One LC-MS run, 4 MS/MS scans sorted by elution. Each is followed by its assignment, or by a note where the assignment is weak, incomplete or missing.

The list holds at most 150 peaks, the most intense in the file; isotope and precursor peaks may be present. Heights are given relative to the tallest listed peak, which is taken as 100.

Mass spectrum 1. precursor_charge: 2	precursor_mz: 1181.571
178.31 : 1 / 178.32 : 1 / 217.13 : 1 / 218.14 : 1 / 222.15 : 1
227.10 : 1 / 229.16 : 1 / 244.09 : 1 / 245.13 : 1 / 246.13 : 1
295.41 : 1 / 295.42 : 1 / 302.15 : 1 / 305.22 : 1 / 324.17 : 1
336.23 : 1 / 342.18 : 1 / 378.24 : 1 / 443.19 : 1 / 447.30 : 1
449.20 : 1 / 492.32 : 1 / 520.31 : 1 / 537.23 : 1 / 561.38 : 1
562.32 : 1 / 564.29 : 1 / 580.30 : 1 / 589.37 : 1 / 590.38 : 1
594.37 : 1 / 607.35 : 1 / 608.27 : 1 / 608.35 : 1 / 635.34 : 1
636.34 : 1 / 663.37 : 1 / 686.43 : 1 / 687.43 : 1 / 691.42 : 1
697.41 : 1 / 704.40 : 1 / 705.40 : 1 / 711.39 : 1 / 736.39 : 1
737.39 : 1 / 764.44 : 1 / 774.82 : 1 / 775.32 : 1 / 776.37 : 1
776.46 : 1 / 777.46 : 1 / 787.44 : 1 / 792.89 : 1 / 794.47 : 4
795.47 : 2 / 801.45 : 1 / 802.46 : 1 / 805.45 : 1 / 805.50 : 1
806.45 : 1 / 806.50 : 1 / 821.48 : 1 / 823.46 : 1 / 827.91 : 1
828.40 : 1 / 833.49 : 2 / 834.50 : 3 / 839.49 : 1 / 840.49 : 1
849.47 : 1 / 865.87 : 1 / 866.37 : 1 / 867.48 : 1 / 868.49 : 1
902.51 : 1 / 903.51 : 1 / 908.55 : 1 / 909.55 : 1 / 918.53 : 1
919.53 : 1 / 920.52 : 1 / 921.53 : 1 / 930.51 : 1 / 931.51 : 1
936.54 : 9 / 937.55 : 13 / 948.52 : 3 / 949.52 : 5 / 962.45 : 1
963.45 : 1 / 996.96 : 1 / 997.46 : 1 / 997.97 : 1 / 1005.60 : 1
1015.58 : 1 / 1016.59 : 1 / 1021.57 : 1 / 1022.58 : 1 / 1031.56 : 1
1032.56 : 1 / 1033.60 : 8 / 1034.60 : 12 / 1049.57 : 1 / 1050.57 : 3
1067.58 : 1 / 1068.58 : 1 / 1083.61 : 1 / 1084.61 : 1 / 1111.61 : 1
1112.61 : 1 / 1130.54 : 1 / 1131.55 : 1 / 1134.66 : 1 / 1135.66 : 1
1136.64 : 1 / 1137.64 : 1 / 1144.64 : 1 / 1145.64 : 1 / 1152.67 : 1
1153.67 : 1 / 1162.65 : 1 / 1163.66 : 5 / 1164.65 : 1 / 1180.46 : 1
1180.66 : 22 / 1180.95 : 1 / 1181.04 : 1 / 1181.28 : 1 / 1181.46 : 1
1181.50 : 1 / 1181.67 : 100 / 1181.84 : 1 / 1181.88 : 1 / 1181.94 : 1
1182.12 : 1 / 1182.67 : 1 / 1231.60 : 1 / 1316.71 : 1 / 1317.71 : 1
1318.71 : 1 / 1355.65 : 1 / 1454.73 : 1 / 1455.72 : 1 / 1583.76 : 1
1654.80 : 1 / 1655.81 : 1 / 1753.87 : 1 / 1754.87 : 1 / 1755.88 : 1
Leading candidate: none found
Measured neutral mass: 2361.127 Da

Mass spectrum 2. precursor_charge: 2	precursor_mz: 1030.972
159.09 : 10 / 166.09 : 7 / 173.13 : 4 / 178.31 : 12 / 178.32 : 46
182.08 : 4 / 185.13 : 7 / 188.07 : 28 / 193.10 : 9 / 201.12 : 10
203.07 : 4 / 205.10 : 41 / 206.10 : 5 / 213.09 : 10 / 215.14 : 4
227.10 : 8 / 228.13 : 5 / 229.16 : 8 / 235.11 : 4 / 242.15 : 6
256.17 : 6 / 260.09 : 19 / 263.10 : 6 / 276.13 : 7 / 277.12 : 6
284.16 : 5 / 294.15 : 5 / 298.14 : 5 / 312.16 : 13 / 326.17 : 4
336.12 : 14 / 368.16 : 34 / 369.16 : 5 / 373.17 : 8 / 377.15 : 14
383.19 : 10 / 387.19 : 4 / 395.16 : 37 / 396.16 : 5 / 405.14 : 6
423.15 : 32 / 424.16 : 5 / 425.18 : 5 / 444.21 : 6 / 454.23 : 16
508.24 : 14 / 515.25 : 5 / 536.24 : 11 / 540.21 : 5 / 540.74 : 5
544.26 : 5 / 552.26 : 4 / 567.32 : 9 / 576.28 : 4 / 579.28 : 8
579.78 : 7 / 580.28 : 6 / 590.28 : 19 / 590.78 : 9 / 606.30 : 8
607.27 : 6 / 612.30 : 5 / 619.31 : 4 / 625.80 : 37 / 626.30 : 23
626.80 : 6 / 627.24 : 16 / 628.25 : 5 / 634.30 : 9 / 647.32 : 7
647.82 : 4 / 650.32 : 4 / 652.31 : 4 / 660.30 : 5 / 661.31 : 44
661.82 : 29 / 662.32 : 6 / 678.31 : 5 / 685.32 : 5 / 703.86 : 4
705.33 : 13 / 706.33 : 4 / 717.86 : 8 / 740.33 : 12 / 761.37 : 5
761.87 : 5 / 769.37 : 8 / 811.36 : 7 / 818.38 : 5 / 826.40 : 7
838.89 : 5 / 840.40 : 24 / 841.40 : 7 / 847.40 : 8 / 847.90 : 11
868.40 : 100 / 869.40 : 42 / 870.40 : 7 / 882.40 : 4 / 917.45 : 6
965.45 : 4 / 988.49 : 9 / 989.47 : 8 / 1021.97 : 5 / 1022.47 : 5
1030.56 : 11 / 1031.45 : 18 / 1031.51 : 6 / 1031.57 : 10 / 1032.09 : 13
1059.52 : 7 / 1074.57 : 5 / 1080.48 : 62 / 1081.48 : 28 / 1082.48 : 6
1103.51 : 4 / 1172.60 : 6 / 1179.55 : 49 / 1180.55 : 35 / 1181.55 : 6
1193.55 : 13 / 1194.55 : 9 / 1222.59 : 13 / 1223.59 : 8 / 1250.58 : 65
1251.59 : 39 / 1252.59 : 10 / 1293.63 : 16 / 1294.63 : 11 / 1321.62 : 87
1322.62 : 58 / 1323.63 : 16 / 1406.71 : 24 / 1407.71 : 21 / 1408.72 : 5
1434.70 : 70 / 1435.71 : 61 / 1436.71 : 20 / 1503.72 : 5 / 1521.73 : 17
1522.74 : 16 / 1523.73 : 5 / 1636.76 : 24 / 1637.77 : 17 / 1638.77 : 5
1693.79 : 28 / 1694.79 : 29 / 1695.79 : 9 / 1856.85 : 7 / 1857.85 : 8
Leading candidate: FN(+0.98)ASGRAYPDVAALSDGYW (confidence 0.98)
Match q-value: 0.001 | Protein match: Tripeptidyl-peptidase 1 (TPP1, O14773) | Measured neutral mass: 2059.929 Da
Fragment ions: W immonium 159.09 | internal-LS-CO 173.13 | internal-AL 185.13 | internal-LS 201.12 | internal-SD 203.07 | y1 205.10 | y1 isotope 206.10 | internal-PD 213.09 | a2 235.11 | internal-VAA 242.15 | internal-AAL 256.17 | internal-SDG 260.09 | b2 263.10 | internal-PDV 312.16 | internal-DGY 336.12 | y2 368.16 | y2 isotope 369.16 | internal-LSDG 373.17 | internal-PDVA 383.19 | internal-ALSD 387.19 | internal-SDGY 423.15 | internal-SDGY isotope 424.16 | y3 425.18 | internal-PDVAA 454.23 | y4 540.21 | b10²⁺ 540.74 | internal-PDVAAL 567.32 | b11²⁺ 590.28 | b11²⁺ isotope 590.78 | a6 606.30 | b12²⁺ 625.80 | b12²⁺ isotope 626.30 | b12²⁺ 2nd isotope 626.80 | y5 627.24 | y5 isotope 628.25 | b6 634.30 | b13-H2O²⁺ 652.31 | b13²⁺ 661.31 | b13²⁺ isotope 661.82 | b13²⁺ 2nd isotope 662.32 | b7 705.33 | b7 isotope 706.33 | b14²⁺ 717.86 | y6 740.33 | b15²⁺ 761.37 | b15²⁺ isotope 761.87 | y7 811.36 | a8 840.40 | a8 isotope 841.40 | b17²⁺ 847.40 | b17²⁺ isotope 847.90 | b8 868.40 | b8 isotope 869.40 | b8 2nd isotope 870.40 | y8 882.40 | b9 965.45 | precursor-H2O²⁺ 1021.97 | precursor-H2O²⁺ isotope 1022.47 | b10 1080.48 | b10 isotope 1081.48 | b10 2nd isotope 1082.48 | b11 1179.55 | b11 isotope 1180.55 | b11 2nd isotope 1181.55 | y11 1193.55 | y11 isotope 1194.55 | a12 1222.59 | a12 isotope 1223.59 | b12 1250.58 | b12 isotope 1251.59 | b12 2nd isotope 1252.59 | a13 1293.63 | a13 isotope 1294.63 | b13 1321.62 | b13 isotope 1322.62 | b13 2nd isotope 1323.63 | a14 1406.71 | a14 isotope 1407.71 | a14 2nd isotope 1408.72 | b14 1434.70 | b14 isotope 1435.71 | b14 2nd isotope 1436.71 | b15-H2O 1503.72 | b15 1521.73 | b15 isotope 1522.74 | b15 2nd isotope 1523.73 | b16 1636.76 | b16 isotope 1637.77 | b16 2nd isotope 1638.77 | b17 1693.79 | b17 isotope 1694.79 | b17 2nd isotope 1695.79 | b18 1856.85 | b18 isotope 1857.85

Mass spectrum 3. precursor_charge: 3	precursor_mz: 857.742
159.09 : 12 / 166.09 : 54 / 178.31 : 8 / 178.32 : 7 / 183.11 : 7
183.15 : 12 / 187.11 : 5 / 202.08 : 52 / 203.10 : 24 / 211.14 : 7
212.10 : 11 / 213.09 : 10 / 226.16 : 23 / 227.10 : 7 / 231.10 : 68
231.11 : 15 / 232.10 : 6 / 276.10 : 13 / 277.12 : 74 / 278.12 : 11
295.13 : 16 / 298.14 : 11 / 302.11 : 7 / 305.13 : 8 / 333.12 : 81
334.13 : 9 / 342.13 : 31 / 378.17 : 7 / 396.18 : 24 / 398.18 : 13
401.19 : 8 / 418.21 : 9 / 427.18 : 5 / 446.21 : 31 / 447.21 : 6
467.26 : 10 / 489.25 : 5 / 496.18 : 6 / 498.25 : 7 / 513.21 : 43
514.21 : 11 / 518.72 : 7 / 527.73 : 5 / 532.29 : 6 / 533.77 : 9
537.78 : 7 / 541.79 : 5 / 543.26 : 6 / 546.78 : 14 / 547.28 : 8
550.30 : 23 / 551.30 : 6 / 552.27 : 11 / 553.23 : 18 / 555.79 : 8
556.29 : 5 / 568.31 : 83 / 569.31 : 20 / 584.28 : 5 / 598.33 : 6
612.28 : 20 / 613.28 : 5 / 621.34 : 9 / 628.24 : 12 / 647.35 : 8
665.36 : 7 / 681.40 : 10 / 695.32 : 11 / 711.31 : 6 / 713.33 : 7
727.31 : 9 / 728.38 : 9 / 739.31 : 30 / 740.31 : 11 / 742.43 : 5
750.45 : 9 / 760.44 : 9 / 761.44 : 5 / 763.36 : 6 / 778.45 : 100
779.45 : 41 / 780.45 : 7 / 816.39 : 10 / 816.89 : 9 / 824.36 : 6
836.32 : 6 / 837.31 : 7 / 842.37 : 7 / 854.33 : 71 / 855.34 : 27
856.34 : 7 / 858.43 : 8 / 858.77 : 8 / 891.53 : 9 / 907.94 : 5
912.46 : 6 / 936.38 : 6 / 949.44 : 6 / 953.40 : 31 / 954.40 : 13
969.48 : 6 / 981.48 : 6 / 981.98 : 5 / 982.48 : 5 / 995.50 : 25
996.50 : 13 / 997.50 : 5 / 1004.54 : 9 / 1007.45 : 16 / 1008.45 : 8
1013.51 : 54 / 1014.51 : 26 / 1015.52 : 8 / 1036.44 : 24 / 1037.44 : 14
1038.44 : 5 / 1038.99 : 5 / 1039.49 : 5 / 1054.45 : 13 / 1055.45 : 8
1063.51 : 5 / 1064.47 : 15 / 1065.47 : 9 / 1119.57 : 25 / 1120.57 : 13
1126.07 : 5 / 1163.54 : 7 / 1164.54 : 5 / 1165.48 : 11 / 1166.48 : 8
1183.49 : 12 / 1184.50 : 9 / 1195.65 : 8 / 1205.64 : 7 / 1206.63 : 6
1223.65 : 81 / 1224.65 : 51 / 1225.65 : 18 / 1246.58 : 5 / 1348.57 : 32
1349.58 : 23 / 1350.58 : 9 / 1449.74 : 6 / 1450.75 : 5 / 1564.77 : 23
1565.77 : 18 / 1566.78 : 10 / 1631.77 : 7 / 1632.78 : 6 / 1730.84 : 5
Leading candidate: SNMLPKGPSTPLPEDPNWN(+0.98)VTEF (confidence 0.80); or SNMLPKGPSTPLPEDPN(+0.98)WNVTEF (confidence 0.20)
Protein match: Aminopeptidase N (ANPEP, P15144) | Measured neutral mass: 2570.204 Da
Fragment ions, assuming the first: W immonium 159.09 | y1 166.09 | b2 202.08 | y2-H2O 277.12 | y2-H2O isotope 278.12 | y2 295.13 | a3 305.13 | b3 333.12 | b3 isotope 334.13 | internal-PED 342.13 | y3-H2O 378.17 | y3 396.18 | internal-PNW 398.18 | internal-WN(+0.98)V 401.19 | a4 418.21 | b4 446.21 | b4 isotope 447.21 | internal-PKGPS 467.26 | b10-H2O²⁺ 498.25 | internal-DPNW 513.21 | internal-DPNW isotope 514.21 | b5 543.26 | b11-H2O²⁺ 546.78 | b11-H2O²⁺ isotope 547.28 | internal-PLPED 552.27 | internal-PEDPN 553.23 | b11²⁺ 555.79 | b11²⁺ isotope 556.29 | internal-PKGPST 568.31 | internal-PKGPST isotope 569.31 | internal-PNWN(+0.98)V 612.28 | internal-PNWN(+0.98)V isotope 613.28 | internal-PNWN(+0.98)VT 713.33 | b7 728.38 | internal-PEDPNW 739.31 | internal-PEDPNW isotope 740.31 | b9 912.46 | b18²⁺ 981.48 | b18²⁺ isotope 981.98 | b18²⁺ 2nd isotope 982.48 | b10-H2O 995.50 | b10-H2O isotope 996.50 | b10-H2O 2nd isotope 997.50 | y8 1007.45 | y8 isotope 1008.45 | b10 1013.51 | b10 isotope 1014.51 | b10 2nd isotope 1015.52 | b19²⁺ 1038.99 | b19²⁺ isotope 1039.49 | y19²⁺ 1063.51 | a12 1195.65 | b12-H2O 1205.64 | b12-H2O isotope 1206.63 | b12 1223.65 | b12 isotope 1224.65 | b12 2nd isotope 1225.65 | y11 1348.57 | y11 isotope 1349.58 | y11 2nd isotope 1350.58 | b14 1449.74 | b14 isotope 1450.75 | b15 1564.77 | b15 isotope 1565.77 | b15 2nd isotope 1566.78

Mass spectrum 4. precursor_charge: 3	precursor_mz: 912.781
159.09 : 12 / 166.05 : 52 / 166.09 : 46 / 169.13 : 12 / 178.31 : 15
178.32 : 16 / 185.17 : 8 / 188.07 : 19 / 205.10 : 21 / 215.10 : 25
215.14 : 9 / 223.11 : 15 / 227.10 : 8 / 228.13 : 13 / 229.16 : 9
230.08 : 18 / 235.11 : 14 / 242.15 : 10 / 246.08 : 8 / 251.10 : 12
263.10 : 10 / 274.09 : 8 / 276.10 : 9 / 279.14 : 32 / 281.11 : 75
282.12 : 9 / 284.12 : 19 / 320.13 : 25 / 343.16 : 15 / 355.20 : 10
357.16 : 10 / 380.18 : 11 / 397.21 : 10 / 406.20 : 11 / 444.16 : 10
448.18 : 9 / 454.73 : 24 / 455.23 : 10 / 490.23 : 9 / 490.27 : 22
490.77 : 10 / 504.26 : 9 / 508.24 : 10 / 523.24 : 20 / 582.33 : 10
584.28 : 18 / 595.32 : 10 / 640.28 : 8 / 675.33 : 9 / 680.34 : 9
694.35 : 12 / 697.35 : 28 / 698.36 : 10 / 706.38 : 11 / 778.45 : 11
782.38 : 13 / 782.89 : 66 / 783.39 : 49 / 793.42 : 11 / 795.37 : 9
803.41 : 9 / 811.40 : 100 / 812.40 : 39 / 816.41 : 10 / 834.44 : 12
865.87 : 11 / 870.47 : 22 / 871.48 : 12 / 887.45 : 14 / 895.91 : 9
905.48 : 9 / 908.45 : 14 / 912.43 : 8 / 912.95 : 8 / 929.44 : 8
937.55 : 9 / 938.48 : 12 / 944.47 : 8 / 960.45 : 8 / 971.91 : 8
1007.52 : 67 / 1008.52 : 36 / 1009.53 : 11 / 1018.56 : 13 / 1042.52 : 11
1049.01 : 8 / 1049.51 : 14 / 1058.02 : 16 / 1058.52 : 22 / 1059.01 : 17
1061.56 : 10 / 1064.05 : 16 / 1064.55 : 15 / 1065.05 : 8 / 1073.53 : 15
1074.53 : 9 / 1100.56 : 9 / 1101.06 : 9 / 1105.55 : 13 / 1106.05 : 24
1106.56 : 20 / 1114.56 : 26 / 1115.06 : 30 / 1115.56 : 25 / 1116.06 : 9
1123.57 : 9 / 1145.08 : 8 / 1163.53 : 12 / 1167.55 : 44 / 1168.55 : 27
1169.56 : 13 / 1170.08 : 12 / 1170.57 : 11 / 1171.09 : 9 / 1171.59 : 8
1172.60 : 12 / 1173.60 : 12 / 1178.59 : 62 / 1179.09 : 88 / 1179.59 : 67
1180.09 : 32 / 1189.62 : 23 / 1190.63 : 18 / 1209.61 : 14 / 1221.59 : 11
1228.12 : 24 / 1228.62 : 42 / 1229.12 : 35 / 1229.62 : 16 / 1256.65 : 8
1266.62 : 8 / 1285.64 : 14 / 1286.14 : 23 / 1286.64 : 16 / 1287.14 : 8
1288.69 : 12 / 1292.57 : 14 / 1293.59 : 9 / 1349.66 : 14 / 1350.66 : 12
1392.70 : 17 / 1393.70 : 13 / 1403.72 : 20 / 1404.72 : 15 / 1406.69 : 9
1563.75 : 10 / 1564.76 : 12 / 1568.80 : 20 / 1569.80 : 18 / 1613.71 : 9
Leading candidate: GGDPEKINPVC(+57.02)PADLVIDHSIQVDF as its M+1 isotope (confidence 0.99)
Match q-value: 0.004 | Protein match: Cytoplasmic aconitate hydratase (ACO1, P21399) | Measured neutral mass: 2735.321 Da (M+1 peak)
Fragment ions: y1 166.09 | internal-VD 215.10 | internal-PE 227.10 | internal-IN 228.13 | b3 230.08 | internal-IQ 242.15 | y2-H2O 263.10 | y2 281.11 | y2 isotope 282.12 | b6-NH3²⁺ 284.12 | internal-QVD 343.16 | internal-PEK 355.20 | internal-PVC(+57.02) 357.16 | y3 380.18 | internal-PADL 397.21 | b8²⁺ 406.20 | internal-C(+57.02)PAD 444.16 | b9²⁺ 454.73 | b9²⁺ isotope 455.23 | y4-H2O 490.23 | b10²⁺ 504.26 | y4 508.24 | internal-PEKIN 582.33 | internal-PVC(+57.02)PAD 640.28 | b7 697.35 | b7 isotope 698.36 | b15²⁺ 782.38 | b15²⁺ isotope 782.89 | b15²⁺ 2nd isotope 783.39 | b8 811.40 | b8 isotope 812.40 | b9 908.45 | y8 960.45 | b10 1007.52 | b10 isotope 1008.52 | b10 2nd isotope 1009.53 | b20-H2O²⁺ 1049.01 | b20-NH3²⁺ 1049.51 | b20²⁺ 1058.02 | b20²⁺ isotope 1058.52 | b20²⁺ 2nd isotope 1059.01 | y9 1073.53 | y9 isotope 1074.53 | b21-H2O²⁺ 1105.55 | b21-NH3²⁺ 1106.05 | b21-NH3²⁺ isotope 1106.56 | b21²⁺ 1114.56 | b21²⁺ isotope 1115.06 | b21²⁺ 2nd isotope 1115.56 | b21²⁺ 3rd isotope 1116.06 | b11 1167.55 | b11 isotope 1168.55 | b11 2nd isotope 1169.56 | b22-NH3²⁺ 1170.08 | b22-NH3²⁺ isotope 1170.57 | y10 1172.60 | y10 isotope 1173.60 | b22²⁺ 1178.59 | b22²⁺ isotope 1179.09 | b22²⁺ 2nd isotope 1179.59 | b22²⁺ 3rd isotope 1180.09 | b23²⁺ 1228.12 | b23²⁺ isotope 1228.62 | b23²⁺ 2nd isotope 1229.12 | b23²⁺ 3rd isotope 1229.62 | b24²⁺ 1285.64 | b24²⁺ isotope 1286.14 | b24²⁺ 2nd isotope 1286.64 | b24²⁺ 3rd isotope 1287.14 | b15 1563.75 | b15 isotope 1564.76 | y14 1568.80 | y14 isotope 1569.80

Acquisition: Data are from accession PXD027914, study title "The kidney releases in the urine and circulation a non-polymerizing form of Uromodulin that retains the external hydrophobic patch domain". The sample originates from Homo sapiens. Sample details: method: Orbitrap Fusion Lumos, chymotrypsin digest, EThcD. Proteins were proteolysed with chymotrypsin. Ions fragmented via HCD.